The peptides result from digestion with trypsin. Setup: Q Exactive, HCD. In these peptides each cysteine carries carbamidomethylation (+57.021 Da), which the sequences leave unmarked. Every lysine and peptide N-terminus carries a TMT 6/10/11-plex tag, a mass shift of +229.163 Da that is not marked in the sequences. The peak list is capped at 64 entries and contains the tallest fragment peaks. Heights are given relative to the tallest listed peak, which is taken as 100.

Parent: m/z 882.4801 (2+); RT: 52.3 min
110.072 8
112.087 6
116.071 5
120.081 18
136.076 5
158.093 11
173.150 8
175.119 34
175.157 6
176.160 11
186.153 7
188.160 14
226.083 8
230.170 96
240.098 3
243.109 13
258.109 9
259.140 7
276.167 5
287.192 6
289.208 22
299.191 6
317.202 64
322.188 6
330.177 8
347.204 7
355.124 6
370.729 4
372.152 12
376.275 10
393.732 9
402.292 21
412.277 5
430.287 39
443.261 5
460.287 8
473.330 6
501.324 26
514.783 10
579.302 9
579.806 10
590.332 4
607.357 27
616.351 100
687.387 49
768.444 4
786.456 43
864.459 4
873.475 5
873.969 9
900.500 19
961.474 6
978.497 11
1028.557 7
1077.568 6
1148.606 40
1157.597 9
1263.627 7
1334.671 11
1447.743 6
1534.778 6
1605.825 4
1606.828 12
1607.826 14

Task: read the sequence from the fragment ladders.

Precursor m/z 882.4801 at 2+ works out to 1762.946 Da neutral mass.

y ladder, starting at 19.018 for water plus a proton, read from the C-terminus:
y1 175.119: +156.101 = R
y2 276.167: +101.048 = T
y3 347.204: +71.037 = A
y4 460.287: +113.083 = L/I
y5 607.357: +147.070 = F
y7 864.459: +257.102 = tentatively A + W, or C(+57.02) + P, or E + Q, order unknown
y8 978.497: +114.038 = N
y9 1077.568: +99.071 = V
y10 1148.606: +71.038 = A
y11 1263.627: +115.021 = D
y12 1334.671: +71.044 = A
y13 1447.743: +113.072 = L/I
Gap between the last y ion and the whole peptide (MH+): 316.21 = S with the terminal +229.16

Reading from the N-terminal end, the b series starts at a proton (1.007):
b1 317.202: +316.195 = S with the terminal +229.16
b2 430.287: +113.085 = L/I
b3 501.324: +71.037 = A
b4 616.351: +115.027 = D
b5 687.387: +71.036 = A
b6 786.456: +99.069 = V
b7 900.500: +114.044 = N
b8 1028.557: +128.057 = Q
b9 1157.597: +129.040 = E

The peptide that matches is SLADAVNQEFLATR, with a calculated mass of 1762.942 Da. The mass differences alone cannot distinguish L from I.

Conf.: firm, 99%
Interpreted peaks: y(1) (175.119), y(2) (276.167), y(3) (347.204), y(4) (460.287), y(5) (607.357), y(7) (864.459), y(8) (978.497), y(9) (1077.568), y(10) (1148.606), y(11) (1263.627), y(12) (1334.671), y(13) (1447.743), b(1) (317.202), b(2) (430.287), b(3) (501.324), b(4) (616.351), b(5) (687.387), b(6) (786.456), b(7) (900.500), b(8) (1028.557), b(9) (1157.597), y(1)-NH3 (158.093), y(2)-NH3 (259.140), y(3)-NH3 (330.177), y(4)-NH3 (443.261), y(5)-NH3 (590.332), y(8)-NH3 (961.474), b(2)-H2O (412.277), b(6)-H2O (768.444), a(1) (289.208), a(2) (402.292), a(3) (473.330), prec-H2O++ (873.475), prec-NH3++ (873.969), int QE-H2O (240.098), int NQ (243.109), int QE (258.109), int NQE (372.152), immonium R-NH3 (112.087), immonium F (120.081), whole tag (230.170)